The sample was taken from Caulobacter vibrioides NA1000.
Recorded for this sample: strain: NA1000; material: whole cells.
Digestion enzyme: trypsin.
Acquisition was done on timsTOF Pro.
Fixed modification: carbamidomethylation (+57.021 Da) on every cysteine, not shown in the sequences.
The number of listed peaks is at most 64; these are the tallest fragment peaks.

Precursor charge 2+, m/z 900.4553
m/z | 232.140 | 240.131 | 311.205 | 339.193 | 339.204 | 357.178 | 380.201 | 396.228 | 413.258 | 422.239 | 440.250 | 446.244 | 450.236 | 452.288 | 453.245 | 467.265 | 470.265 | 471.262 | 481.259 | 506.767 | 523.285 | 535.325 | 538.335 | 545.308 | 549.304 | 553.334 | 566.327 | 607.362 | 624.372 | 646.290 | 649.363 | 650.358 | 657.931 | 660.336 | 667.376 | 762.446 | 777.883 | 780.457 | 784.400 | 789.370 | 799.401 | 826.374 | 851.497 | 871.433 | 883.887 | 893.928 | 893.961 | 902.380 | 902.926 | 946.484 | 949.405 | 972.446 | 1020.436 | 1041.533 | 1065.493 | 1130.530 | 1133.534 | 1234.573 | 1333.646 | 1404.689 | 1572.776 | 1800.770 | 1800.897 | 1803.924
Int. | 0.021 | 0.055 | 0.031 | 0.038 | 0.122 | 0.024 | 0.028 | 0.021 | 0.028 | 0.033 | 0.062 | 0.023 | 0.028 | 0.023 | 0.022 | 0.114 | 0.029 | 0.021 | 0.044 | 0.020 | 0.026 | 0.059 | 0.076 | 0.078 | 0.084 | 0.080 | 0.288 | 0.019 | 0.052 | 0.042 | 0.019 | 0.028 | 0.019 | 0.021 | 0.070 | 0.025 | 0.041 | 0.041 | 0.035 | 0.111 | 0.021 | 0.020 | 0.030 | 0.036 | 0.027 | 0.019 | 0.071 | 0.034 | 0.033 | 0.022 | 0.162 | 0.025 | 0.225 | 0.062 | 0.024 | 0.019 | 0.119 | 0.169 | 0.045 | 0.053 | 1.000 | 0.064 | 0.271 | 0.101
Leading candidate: NLPAAVTLACEDEALGR - 99%
Elemental formula: C75H126N22O27S | Matched intensity: 67% | Taxon: Caulobacter vibrioides | Order not shown by the fragments: N1-L2, P3-A4, E13-L15, G16-R17
Peak assignments: 232.140 is y2, 545.308 is y5, 660.336 is y6, 789.370 is y7, 949.405 is y8, 1020.436 is y9, 1133.534 is y10, 1234.573 is y11, 1333.646 is y12, 1404.689 is y13, 1572.776 is y15, 396.228 is b4, 467.265 is b5, 566.327 is b6, 667.376 is b7, 780.457 is b8, 851.497 is b9, 777.883 is y15-H2O^2+, 450.236 is b5-NH3, 549.304 is b6-NH3, 649.363 is b7-H2O, 650.358 is b7-NH3, 762.446 is b8-H2O, 538.335 is a6, 339.204 is internal PAAV, 440.250 is internal PAAVT, 553.334 is internal PAAVTL
Likely also present: IGGELSAMGLAEADPAAAR (2+), giving 357.178 is b4, 470.265 is b5, 871.433 is y9, 1041.533 is y11